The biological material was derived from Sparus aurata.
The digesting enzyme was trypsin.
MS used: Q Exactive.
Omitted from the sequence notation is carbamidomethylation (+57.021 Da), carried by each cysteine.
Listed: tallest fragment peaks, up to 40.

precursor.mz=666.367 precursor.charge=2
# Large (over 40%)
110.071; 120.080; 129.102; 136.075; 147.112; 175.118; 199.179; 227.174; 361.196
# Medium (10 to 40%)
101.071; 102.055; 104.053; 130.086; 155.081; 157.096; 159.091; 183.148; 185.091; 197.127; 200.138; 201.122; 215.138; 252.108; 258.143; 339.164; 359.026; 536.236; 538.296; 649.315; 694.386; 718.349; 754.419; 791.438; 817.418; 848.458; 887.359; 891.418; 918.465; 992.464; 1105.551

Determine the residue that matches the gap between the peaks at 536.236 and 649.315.
Gap of 113.079 observed, consistent with residue mass 113.084 for leucine or isoleucine (L/I).

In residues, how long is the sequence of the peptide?
Number of residues: 11.

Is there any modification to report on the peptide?
No reportable modification.

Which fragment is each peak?
147.112: y1 +K | 536.236: y4 +EME | 649.315: y5 +L | 891.418: y7 +NQ | 992.464: y8 +T | 1105.551: y9 +L | 227.174: b2 +LL | 129.102: y1-H2O | 130.086: y1-NH3 | 258.143: y2-H2O | 199.179: a2 | 101.071: immonium Q | 102.055: immonium E | 104.053: immonium M

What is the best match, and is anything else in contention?
1. LLLTNQLEMEK 99%

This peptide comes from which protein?
TATA element modulatory factor 1 (TMF1, A0A671V7W7), residues 957 to 967.

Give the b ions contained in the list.
b2.

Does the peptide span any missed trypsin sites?
The peptide contains none.

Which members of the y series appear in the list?
y1, y4, y5, y7, y8 and y9.